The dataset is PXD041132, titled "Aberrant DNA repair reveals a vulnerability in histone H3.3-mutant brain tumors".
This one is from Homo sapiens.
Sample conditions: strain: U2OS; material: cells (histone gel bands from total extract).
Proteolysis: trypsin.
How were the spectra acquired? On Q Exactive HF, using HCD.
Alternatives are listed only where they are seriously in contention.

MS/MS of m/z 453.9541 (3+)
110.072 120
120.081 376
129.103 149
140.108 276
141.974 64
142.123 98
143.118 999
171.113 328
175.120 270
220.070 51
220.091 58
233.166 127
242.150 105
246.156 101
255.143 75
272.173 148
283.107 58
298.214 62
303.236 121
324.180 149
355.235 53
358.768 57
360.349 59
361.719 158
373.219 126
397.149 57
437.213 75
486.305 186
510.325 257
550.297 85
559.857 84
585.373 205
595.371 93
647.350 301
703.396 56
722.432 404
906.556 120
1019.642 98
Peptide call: GLAVLK(prop)HVLTPR
Certainty: good
Modified residues: propionylation on K6
Molecular formula: C63H110N18O15
Calculated mass: 1358.8398 Da
Error: +0.5 ppm
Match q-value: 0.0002
Species: Homo sapiens
Observed mass: 1358.840 Da
Residues the ladder does not order: G1-L2
Explained peaks: 110.072 imm(H), 143.118 a2, 171.113 b2, 175.120 y1, 242.150 b3, 255.143 y2-NH3, 272.173 y2, 298.214 internal LK(prop), 361.719 y6++, 373.219 y3, 486.305 y4, 510.325 y8++, 559.857 y9++, 585.373 y5, 595.371 y10++, 722.432 y6, 906.556 y7, 1019.642 y8